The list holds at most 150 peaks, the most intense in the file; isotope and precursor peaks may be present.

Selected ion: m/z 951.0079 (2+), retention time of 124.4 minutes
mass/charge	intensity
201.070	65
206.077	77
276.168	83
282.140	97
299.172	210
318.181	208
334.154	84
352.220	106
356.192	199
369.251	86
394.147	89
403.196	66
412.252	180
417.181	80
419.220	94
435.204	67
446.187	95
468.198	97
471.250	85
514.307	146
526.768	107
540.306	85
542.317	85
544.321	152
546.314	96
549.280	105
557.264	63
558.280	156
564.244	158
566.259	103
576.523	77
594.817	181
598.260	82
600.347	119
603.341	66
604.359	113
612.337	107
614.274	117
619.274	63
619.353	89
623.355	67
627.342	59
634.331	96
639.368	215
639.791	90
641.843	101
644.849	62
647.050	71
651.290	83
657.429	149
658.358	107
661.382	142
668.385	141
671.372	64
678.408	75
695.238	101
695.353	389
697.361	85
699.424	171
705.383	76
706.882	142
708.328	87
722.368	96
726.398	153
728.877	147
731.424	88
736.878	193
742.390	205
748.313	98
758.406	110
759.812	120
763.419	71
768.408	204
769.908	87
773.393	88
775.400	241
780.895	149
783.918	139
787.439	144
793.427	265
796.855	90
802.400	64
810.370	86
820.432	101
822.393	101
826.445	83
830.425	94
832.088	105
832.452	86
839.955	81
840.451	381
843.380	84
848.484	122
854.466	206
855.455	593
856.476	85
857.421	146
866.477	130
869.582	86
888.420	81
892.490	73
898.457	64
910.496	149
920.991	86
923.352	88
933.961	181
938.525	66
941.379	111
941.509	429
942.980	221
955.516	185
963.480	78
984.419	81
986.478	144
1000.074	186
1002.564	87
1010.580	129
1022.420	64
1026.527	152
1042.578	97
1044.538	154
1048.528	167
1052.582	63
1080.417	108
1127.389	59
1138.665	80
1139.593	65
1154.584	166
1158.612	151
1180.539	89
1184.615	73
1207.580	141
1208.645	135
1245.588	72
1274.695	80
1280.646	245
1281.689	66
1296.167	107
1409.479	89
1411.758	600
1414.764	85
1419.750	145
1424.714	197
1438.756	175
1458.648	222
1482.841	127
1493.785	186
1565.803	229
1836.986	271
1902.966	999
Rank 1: NALLQSNLSQTQLATIW (50%)
Assignments:
b3-NH3+ 282.140
b3+ 299.172
y2+ 318.181
b4+ 412.252
b5+ 540.306
y5+ 603.341
b6+ 627.342
y7+ 832.452
b8+ 854.466
b9+ 941.509
y11+ 1274.695
b12-H2O+ 1280.646
b13+ 1411.758
b15-H2O+ 1565.803

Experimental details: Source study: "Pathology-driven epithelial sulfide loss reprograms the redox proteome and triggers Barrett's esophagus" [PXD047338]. The biological material was derived from Homo sapiens. Conditions of this sample: material: esophageal biopsy. Proteins were digested with trypsin. Run on timsTOF Pro 2.